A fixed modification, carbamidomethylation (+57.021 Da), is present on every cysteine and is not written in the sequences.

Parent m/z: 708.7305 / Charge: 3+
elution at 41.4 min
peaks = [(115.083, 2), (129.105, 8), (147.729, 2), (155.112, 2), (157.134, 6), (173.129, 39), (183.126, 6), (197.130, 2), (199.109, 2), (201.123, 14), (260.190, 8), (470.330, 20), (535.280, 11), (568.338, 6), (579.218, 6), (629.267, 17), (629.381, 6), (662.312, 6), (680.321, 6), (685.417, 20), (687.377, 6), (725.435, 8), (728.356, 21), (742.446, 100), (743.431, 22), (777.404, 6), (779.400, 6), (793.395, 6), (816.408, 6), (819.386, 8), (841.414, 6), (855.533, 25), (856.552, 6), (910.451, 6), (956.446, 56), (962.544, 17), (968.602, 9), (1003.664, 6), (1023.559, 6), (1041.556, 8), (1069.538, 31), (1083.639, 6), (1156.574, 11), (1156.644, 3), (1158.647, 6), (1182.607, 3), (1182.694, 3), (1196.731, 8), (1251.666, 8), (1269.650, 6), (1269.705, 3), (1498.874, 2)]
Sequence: TVPEISSDVLDLIGNTPLIK (90%)
Modifications: none
Molecular formula: C95H162N22O32
Calculated mass: 2123.1726 Da
Error: -1.4 ppm
Explained intensity: 49%
Peak annotations:
  173.13 a2
  197.13 int. VP
  199.11 int. TP
  201.12 b2
  470.33 y4
  685.42 y6
  742.45 y7
  855.53 y8
  910.45 b9-H2O
  962.54 y18^2
  968.60 y9
  1041.56 b10
  1083.64 y10
  1156.57 b11
  1196.73 y11
  1251.67 b12-H2O
  1269.65 b12

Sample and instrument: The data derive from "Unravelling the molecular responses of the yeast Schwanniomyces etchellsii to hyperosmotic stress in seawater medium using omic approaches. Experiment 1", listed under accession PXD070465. The sample: organism: Schwanniomyces etchellsii; strain: CECT 11406; material: yeast cells. Enzyme used for proteolysis: trypsin. For these measurements the instrument was TripleTOF 6600+.